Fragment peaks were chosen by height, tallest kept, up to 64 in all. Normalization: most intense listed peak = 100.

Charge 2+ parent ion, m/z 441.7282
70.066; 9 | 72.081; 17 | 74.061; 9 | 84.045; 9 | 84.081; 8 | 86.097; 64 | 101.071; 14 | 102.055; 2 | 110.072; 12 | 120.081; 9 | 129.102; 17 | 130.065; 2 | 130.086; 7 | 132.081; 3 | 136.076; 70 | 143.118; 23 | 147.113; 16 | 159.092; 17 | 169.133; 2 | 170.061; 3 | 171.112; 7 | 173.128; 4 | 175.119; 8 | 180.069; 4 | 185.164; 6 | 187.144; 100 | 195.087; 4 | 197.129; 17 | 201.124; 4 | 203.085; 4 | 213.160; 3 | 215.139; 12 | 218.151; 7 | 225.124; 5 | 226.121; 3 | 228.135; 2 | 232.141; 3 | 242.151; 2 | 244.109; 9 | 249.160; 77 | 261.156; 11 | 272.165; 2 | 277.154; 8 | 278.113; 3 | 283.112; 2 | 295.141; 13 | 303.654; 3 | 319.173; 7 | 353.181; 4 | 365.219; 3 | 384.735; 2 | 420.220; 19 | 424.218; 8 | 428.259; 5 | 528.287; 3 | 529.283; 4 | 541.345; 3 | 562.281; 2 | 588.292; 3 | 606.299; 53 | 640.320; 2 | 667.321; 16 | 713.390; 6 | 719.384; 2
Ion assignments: y1 (175.119); y2 (232.141); y3 (319.173); y4 (420.220); y5 (606.299); y5(2+) (303.654); y6 (719.384); b2 (277.154); y5-18 (588.292); y5-17(2+) (295.141); a2 (249.160); imm. T (74.061); imm. L/I (86.097); imm. Y (136.076); imm. W (159.092)
Suggested sequence: YIWTSGR
Match confidence: very strong, 99%
Modifications: none
Theoretical neutral mass: 881.4396 Da
Explained intensity: 46%
Cleavages seen: 6 of 6
Residues whose order the peaks leave open: none

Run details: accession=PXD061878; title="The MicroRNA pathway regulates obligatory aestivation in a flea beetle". The sample was sourced from Psylliodes chrysocephalus. The proteins had been digested by trypsin. The instrument in this experiment was Q Exactive; ions were fragmented by HCD.